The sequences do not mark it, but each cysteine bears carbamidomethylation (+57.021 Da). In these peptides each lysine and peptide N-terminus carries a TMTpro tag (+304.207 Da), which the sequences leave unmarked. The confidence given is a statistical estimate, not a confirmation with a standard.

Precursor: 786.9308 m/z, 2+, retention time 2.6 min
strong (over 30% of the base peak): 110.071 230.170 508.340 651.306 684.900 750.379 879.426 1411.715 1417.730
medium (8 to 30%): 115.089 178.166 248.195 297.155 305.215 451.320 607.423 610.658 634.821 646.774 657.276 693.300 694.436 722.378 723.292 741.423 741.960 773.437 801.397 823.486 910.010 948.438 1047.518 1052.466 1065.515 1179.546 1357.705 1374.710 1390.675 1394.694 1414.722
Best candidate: CGEVESVGK (confidence 99%)
Mods: only the fixed ones | Mass error: -0.2 ppm | Intensity explained: 36% | Measured neutral mass: 1571.847 Da | Residues whose order the peaks leave open: C1-E3, S6-V7
Assignments: 750.379 b4; 508.340 y2; 879.426 b5; 651.306 b3; 305.215 tag ion; 823.486 y5; 694.436 y4; 948.438 b6-H2O; 722.378 a4; 1065.515 b7; 451.320 y1; 1047.518 b7-H2O

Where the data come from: Sample organism: Homo sapiens. Recorded for this sample: run type: fraction series; material: spinal cord tissue; extract: high-pH reversed-phase peptide fraction; fraction: 60. The peptides result from digestion with trypsin. Precursors were fragmented using HCD; instrument: Orbitrap Astral.